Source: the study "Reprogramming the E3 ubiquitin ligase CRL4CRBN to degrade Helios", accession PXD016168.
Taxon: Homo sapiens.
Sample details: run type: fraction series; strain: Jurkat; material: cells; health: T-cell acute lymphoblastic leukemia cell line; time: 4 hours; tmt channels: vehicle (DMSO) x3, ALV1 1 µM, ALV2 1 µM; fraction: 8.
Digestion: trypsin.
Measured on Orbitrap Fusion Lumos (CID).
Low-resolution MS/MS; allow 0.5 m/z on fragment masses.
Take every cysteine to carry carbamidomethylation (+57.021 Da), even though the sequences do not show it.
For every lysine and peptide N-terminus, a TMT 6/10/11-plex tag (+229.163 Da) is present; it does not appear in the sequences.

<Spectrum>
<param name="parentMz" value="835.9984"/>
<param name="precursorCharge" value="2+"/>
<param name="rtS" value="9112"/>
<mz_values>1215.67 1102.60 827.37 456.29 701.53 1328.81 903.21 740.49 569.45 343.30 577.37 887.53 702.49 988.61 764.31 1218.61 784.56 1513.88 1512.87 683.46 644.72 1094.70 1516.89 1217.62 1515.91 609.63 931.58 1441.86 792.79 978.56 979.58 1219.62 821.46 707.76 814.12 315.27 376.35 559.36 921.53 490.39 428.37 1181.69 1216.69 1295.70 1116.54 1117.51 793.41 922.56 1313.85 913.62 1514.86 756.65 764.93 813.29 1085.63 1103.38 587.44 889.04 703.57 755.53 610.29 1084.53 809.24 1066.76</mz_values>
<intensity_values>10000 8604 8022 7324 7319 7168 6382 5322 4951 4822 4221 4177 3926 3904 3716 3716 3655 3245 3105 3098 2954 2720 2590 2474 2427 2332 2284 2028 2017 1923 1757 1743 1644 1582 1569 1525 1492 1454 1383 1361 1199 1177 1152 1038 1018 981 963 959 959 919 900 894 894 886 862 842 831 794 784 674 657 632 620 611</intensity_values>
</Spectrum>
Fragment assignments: 376.35 y1 +K, 490.39 y2 +N, 577.37 y3 +S, 740.49 y4 +Y, 887.53 y5 +F, 988.61 y6 +T, 1102.60 y7 +N, 1215.67 y8 +I, 1328.81 y9 +I, 343.30 b1 +L, 456.29 b2 +I, 569.45 b3 +I, 683.46 b4 +N, 784.56 b5 +T, 931.58 b6 +F, 1094.70 b7 +Y, 1181.69 b8 +S, 1295.70 b9 +N, 559.36 y3-H2O, 1084.53 y7-H2O, 1085.63 y7-NH3, 913.62 b6-H2O, 315.27 a1, 428.37 a2, 1066.76 a7, 827.37 prec-H2O^2, 1216.69 y8 13C
Sequences that fit:
#1 LIINTFYSNK - near certain
Formula: C73[13C]8H129N15[15N]2O20
Calculated monoisotopic mass: 1669.9809 Da
Share of listed intensity explained: 56%
Backbone bonds with an ion: 9 of 9
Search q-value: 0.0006
Measured neutral mass: 1669.982 Da
Peptide ends: one end was not made by the enzyme
Stretches of unproven order: none